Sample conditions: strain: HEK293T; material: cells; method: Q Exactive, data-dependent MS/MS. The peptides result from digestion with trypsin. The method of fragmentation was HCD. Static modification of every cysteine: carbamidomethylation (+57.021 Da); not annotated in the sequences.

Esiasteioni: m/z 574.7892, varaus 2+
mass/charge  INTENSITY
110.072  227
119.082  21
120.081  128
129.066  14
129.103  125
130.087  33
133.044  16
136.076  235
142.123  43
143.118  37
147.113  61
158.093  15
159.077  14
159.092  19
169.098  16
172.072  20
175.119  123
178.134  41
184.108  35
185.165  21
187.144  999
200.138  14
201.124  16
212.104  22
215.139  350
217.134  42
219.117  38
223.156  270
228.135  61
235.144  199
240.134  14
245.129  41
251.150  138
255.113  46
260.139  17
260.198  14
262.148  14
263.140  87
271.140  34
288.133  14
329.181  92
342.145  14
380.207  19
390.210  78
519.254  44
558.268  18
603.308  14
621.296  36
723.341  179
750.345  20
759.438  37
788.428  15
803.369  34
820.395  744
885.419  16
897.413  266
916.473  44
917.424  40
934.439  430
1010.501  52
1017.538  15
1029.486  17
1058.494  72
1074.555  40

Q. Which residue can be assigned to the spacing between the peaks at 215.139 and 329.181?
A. The two peaks differ by 114.042; this matches asparagine (N), residue mass 114.043.

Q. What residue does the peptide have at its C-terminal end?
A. R, that is, arginine.

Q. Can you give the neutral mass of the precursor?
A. It is 1147.564 Da, since (m/z − 1.00728) × 2 gives that value.

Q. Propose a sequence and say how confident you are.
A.
  TINPFGEQSR (0.99)

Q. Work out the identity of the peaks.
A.
120.081  immonium F
158.093  y1-NH3
175.119  y1
184.108  int NP-CO
187.144  a2
200.138  int IN-CO
212.104  int NP
215.139  b2
217.134  int PF-CO
228.135  int IN
245.129  int PF
262.148  y2
329.181  b3
390.210  y3
519.254  y4
558.268  y5-H2O
723.341  y6
803.369  y7-NH3
820.395  y7
934.439  y8

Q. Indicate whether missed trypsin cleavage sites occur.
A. No missed cleavages.

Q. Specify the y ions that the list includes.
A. y1, y2, y3, y4, y6, y7 and y8.